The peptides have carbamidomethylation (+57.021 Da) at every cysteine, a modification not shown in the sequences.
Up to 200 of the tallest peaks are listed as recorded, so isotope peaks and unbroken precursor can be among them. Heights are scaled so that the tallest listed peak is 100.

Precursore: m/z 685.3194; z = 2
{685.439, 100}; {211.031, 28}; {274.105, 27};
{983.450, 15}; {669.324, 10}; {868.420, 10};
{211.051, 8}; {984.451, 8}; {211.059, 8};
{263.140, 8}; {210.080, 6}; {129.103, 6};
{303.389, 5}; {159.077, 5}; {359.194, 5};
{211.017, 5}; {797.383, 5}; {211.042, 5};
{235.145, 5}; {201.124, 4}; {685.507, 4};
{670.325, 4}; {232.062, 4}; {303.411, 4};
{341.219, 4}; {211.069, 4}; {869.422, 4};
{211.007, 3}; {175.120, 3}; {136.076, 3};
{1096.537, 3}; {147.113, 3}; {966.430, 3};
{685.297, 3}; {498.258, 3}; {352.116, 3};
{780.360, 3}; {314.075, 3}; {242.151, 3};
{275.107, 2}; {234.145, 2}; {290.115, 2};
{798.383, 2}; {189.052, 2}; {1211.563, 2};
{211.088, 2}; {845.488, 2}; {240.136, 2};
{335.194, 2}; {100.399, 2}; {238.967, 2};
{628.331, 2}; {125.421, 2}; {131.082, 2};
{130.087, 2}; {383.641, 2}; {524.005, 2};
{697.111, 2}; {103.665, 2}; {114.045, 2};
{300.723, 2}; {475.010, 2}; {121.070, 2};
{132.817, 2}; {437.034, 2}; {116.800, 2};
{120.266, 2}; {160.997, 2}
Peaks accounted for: 274.105 -> b(3), 983.450 -> y(9), 669.324 -> y(6), 868.420 -> y(8), 984.451 -> y(9) iso1, 129.103 -> y(1)-H2O, 159.077 -> b(2), 797.383 -> y(7), 670.325 -> y(6) iso1, 869.422 -> y(8) iso1, 136.076 -> imm(Y), 1096.537 -> y(10), 147.113 -> y(1), 966.430 -> y(9)-NH3, 498.258 -> y(4), 780.360 -> y(7)-NH3, 275.107 -> b(3) iso1, 234.145 -> y(2), 798.383 -> y(7) iso1, 1211.563 -> y(11), 335.194 -> y(3), 131.082 -> a(2), 130.087 -> y(1)-NH3
What it could be:
- TGDIDAQGNYTSK, 0.99
Theoretical neutral mass: 1368.6157 Da
Protein match: Acyl-coenzyme A oxidase (Acox3, B7Z028)
Location: 308-320
Neutral mass: 1368.624 Da
Residues the ladder does not order: T1-G2, G8-N9

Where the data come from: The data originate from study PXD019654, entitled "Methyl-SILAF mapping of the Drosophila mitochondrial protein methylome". In terms of species, the sample is from Drosophila melanogaster. Digestion protease: trypsin. Precursor fragmentation: HCD.